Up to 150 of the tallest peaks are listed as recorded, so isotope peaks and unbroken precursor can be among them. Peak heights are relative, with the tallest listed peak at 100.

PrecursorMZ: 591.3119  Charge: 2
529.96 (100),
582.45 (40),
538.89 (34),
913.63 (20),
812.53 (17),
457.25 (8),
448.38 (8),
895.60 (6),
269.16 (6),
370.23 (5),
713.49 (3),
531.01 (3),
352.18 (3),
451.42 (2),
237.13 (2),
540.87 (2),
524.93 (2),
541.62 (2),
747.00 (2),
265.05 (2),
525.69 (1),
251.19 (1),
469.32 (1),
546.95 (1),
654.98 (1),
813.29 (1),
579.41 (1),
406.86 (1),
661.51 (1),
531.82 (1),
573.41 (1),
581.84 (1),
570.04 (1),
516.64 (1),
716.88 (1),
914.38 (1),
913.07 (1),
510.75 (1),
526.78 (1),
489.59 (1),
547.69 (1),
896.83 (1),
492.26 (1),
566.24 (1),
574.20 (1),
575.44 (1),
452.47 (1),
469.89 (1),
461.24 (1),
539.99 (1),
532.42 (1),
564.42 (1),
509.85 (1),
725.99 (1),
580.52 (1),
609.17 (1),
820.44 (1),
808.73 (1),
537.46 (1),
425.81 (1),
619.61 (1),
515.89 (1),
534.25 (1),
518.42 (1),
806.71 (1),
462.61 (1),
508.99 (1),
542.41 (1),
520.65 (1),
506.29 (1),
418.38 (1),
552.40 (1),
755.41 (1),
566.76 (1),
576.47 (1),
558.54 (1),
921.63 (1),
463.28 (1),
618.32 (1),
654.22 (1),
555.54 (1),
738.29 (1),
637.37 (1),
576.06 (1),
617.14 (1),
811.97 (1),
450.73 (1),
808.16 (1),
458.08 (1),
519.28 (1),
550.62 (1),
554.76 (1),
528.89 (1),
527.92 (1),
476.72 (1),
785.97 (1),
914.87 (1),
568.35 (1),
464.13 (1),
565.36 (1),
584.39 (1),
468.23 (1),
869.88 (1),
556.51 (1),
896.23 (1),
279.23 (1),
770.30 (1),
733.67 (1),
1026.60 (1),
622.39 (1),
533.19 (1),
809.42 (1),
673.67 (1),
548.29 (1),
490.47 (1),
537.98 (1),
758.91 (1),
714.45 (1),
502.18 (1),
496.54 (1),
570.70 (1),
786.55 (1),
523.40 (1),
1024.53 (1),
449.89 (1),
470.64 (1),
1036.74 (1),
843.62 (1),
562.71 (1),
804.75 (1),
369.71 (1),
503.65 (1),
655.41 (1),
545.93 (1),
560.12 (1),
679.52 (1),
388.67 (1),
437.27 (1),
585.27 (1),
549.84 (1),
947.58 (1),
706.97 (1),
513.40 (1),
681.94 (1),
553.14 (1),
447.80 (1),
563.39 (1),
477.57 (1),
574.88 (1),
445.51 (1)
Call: (tmtpro)-GFGFVTYS
Estimated probability: 80%
Also possible: nothing close
Ions assigned:
269.16  y2
352.18  y3-H2O
370.23  y3
582.45  p-H2O 2+
713.49  b4
714.45  b4 isotope
812.53  b5
895.60  b6-H2O
913.63  b6

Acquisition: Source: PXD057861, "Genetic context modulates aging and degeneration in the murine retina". The sample material stems from Mus musculus. The peptides come from proteins digested with trypsin. The instrument was Orbitrap Eclipse, and the fragmentation method was CID. Expect fragment mass errors of up to 0.5 m/z.